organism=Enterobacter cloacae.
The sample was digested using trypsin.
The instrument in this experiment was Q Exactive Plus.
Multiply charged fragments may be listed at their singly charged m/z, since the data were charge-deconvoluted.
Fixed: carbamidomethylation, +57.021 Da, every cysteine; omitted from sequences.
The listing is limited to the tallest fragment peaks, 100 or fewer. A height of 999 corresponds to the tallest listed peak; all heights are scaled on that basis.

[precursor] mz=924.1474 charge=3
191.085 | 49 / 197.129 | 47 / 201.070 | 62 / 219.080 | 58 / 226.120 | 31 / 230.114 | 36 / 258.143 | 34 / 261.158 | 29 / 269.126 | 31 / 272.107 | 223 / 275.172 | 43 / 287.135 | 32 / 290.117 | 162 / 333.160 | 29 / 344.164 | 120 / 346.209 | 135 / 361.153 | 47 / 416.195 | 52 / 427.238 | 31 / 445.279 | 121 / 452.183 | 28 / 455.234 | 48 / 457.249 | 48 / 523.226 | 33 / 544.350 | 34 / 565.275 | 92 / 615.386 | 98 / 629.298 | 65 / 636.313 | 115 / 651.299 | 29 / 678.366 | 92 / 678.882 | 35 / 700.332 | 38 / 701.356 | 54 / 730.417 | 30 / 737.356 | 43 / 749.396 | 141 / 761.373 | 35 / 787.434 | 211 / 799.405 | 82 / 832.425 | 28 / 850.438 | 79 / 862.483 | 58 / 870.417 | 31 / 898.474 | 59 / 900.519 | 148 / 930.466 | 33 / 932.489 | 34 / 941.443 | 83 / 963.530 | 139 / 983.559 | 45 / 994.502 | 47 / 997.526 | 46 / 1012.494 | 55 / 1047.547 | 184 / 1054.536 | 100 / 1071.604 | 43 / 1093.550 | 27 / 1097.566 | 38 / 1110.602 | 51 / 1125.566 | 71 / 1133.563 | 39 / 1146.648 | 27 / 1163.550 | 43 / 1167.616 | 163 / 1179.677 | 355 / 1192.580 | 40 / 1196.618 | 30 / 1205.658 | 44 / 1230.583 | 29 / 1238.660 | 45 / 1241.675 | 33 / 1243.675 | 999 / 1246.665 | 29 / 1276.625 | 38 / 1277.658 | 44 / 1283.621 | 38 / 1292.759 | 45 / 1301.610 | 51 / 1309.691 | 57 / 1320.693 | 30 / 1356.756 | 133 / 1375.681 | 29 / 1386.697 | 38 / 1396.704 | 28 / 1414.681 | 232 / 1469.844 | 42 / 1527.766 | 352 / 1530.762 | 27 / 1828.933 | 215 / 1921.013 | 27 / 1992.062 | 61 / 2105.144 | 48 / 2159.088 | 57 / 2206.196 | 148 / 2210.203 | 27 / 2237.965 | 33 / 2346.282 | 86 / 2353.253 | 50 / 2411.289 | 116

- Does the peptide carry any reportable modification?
  Yes, the peptide carries oxidation on M19.

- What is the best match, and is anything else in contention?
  {"MSAAGFTLAGADHAIIPVM(+15.99)LGDAVVAQK": "confident, 99%"}

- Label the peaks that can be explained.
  {"191.085": "a2", "197.129": "int(PV)", "201.070": "b2-H2O", "219.080": "b2", "230.114": "int(SAA)", "258.143": "y2-NH3", "272.107": "b3-H2O", "275.172": "y2", "287.135": "int(SAAG)", "290.117": "b3", "333.160": "a4", "344.164": "int(PVM(+15.99))", "346.209": "y3", "361.153": "b4", "445.279": "y4", "457.249": "int(IPVM(+15.99))", "544.350": "y5", "615.386": "y6", "629.298": "int(PVM(+15.99)LGD)", "651.299": "b14++", "678.882": "y13++", "730.417": "y7", "761.373": "b8-H2O", "787.434": "y8", "900.519": "y9", "983.559": "y10-CH4SO", "1047.547": "y10", "1179.677": "y12-CH4SO", "1205.658": "y24++", "1243.675": "y12", "1292.759": "y13-CH4SO", "1301.610": "b14", "1356.756": "y13", "1414.681": "b15", "1469.844": "y14", "1527.766": "b16", "1921.013": "y19", "1992.062": "y20", "2105.144": "y21", "2206.196": "y22", "2346.282": "y24-CH4SO", "2353.253": "y23"}

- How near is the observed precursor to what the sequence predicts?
  The error is +0.4 ppm, given a calculated m/z of 924.1471.

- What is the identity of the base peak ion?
  You are looking at y12 at m/z 1243.675, which corresponds to the last 12 residues (PVMLGDAVVAQK), charge 1+.

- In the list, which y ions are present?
  y2, y3, y4, y5, y6, y7, y8, y9, y10, y12, y13, y14, y19, y20, y21, y22, y23 and y24.

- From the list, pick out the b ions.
  b2, b3, b4, b14, b15 and b16.